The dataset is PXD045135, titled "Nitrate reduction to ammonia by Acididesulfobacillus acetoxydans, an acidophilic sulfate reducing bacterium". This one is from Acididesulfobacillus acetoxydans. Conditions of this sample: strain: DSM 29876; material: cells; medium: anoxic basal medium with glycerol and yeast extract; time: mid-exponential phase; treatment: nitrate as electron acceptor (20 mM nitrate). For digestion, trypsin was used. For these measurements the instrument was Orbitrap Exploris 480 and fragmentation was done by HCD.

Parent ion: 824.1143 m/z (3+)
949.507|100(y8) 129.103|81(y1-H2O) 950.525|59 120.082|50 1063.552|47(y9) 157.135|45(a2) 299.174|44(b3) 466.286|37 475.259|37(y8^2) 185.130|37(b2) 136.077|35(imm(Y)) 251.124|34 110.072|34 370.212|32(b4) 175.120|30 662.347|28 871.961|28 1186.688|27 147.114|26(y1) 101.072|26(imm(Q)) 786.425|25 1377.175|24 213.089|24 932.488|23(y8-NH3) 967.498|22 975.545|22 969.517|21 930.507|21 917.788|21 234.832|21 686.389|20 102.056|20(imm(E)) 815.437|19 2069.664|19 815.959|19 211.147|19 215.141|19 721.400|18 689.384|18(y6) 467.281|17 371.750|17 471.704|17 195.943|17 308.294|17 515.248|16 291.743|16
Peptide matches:
* ALNAPILLTQGDSLNPYTQAELK: 0.90
PTMs: none; Mass error: +3.9 ppm; Share of listed intensity explained: 42%; Backbone bonds with an ion: 7 of 22; Source protein: Cell wall binding repeat 2 (DEACI_2069, A0A8S0WA60); Position in protein: 99-121; Organism: Acididesulfobacillus acetoxydans; Observed mass: 2469.321 Da